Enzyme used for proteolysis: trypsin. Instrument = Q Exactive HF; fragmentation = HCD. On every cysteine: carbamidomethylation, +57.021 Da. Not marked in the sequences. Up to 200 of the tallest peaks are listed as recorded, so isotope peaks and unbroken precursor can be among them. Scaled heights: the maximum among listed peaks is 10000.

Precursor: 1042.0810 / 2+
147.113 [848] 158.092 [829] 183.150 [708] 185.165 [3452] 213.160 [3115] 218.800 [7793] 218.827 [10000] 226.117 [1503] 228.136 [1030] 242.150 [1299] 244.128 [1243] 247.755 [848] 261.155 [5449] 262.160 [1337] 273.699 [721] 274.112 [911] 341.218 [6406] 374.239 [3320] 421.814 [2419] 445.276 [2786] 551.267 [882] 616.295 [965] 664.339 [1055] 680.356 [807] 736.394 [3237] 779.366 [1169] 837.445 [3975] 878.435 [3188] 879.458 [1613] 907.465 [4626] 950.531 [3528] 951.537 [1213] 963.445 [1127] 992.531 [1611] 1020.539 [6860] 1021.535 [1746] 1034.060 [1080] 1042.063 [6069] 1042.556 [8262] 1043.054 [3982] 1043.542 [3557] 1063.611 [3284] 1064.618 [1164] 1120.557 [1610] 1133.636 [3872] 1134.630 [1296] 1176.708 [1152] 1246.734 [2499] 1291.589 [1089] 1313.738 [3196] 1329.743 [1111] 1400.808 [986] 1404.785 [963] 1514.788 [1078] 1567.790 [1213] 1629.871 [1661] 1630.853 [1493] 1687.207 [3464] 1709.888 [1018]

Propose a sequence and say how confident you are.
VIQIDNSHIILTGYAALNK (confident)

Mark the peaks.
{"147.113": "y1+", "185.165": "a2+", "213.160": "b2+", "228.136": "int(LN)", "242.150": "int(IQ)", "244.128": "y2-NH3+", "261.155": "y2+", "262.160": "y2+ M+1", "341.218": "b3+", "374.239": "y3+", "445.276": "y4+", "736.394": "y7+", "837.445": "y8+", "907.465": "b8+", "950.531": "y9+", "951.537": "y9+ M+1", "992.531": "y18++", "1020.539": "b9+", "1021.535": "b9+ M+1", "1063.611": "y10+", "1064.618": "y10+ M+1", "1133.636": "b10+", "1134.630": "b10+ M+1", "1176.708": "y11+", "1246.734": "b11+", "1313.738": "y12+", "1329.743": "b12-H2O+", "1400.808": "y13+", "1404.785": "b13+", "1629.871": "y15+"}

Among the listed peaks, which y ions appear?
y1, y2, y3, y4, y7, y8, y9, y10, y11, y12, y13, y15 and y18.

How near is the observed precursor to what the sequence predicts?
The error is +0.1 ppm relative to the theoretical m/z of 1042.0809.